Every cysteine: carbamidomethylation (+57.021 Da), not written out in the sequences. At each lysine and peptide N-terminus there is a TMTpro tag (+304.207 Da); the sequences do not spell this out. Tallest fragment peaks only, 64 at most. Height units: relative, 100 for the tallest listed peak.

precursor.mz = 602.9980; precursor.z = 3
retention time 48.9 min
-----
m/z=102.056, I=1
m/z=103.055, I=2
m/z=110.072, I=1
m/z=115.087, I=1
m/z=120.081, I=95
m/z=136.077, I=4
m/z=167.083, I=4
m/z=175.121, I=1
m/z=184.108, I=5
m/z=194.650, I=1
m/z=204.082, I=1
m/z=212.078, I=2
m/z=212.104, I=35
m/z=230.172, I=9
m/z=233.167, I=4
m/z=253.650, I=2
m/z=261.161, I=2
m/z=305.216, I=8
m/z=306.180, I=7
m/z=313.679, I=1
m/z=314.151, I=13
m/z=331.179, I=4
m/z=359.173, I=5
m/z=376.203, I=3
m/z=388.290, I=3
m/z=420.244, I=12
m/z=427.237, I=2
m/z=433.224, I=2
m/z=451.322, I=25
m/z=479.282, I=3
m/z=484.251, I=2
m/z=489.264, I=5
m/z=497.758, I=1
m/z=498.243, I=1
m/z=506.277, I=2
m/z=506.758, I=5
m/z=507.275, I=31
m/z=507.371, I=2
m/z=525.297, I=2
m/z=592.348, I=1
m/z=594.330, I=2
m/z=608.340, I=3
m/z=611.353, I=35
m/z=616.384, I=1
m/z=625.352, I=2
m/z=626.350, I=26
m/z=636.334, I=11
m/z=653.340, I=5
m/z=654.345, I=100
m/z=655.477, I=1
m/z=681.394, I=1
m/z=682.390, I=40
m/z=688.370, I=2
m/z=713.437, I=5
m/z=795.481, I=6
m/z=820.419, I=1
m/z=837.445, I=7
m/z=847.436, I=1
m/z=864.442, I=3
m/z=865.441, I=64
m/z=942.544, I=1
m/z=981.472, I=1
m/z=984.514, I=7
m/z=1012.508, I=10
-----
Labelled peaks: 451.32 y1+, 611.35 y2+, 306.18 y2++, 682.39 y3+, 795.48 y4+, 942.54 y5+, 420.24 b1+, 507.28 b2+, 654.35 b3+, 865.44 b5+, 1012.51 b6+, 594.33 y2-NH3+, 489.26 b2-H2O+, 636.33 b3-H2O+, 847.44 b5-H2O+, 479.28 a2+, 626.35 a3+, 837.45 a5+, 984.51 a6+, 184.11 internal PN-CO, 212.10 internal PN, 233.17 internal FL-CO, 261.16 internal FL, 359.17 internal FPN, 120.08 imm(F), 305.22 whole tag
Proposed sequence: DSFPNFLACK [0.99]
Calculated monoisotopic mass: 1805.9631 Da
Explained intensity: 84%
Bonds covered: 8 of 9
Taxon: Mus musculus
Order taken from the database: P4-N5

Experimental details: This one is from Mus musculus. Digestion protease: trypsin. Note that the instrument was Orbitrap Fusion Lumos.